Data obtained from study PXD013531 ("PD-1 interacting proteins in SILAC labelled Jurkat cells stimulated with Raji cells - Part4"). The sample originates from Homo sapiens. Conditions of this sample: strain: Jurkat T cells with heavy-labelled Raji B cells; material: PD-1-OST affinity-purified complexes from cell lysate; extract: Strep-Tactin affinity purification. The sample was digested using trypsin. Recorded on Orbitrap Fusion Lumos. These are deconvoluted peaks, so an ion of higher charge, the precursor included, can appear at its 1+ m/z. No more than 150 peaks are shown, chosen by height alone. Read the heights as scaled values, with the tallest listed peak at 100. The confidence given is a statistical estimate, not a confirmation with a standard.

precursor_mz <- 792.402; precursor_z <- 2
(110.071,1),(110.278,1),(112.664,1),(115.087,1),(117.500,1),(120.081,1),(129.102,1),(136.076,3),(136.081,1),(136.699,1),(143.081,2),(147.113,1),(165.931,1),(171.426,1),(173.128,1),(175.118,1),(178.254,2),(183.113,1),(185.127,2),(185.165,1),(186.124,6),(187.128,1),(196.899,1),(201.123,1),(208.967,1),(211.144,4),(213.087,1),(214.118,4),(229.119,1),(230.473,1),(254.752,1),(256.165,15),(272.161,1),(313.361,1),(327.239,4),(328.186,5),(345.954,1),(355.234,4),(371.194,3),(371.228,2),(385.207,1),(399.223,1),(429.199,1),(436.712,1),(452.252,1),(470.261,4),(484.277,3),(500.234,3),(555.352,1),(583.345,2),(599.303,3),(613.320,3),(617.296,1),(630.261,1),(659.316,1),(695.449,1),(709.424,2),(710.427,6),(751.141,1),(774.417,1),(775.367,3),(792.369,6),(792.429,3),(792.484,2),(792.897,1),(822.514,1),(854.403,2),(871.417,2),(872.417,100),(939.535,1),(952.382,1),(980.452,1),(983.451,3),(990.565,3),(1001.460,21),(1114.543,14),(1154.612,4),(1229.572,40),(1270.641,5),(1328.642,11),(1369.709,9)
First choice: AALVDLEPGTMDSVR[+10.0083], almost certain
Mods: a heavy SILAC label on R15 | Measured neutral mass: 1582.789 Da | Stretches of unproven order: G9-T10, M11-D12, S13-V14
Assigned peaks:
| m/z | ion |
|---|---|
| 115.087 | a2 |
| 143.081 | b2 |
| 185.127 | y1 |
| 201.123 | DL-CO internal |
| 229.119 | DL internal |
| 256.165 | b3 |
| 327.239 | a4 |
| 328.186 | LVD internal |
| 355.234 | b4 |
| 371.228 | y3 |
| 399.223 | ALVD internal |
| 436.712 | y8^2 |
| 452.252 | b5-H2O |
| 470.261 | b5 |
| 555.352 | a6 |
| 583.345 | b6 |
| 617.296 | y5 |
| 775.367 | y7 |
| 854.403 | y8-H2O |
| 872.417 | y8 |
| 983.451 | y9-H2O |
| 1001.460 | y9 |
| 1114.543 | y10 |
| 1229.572 | y11 |
| 1328.642 | y12 |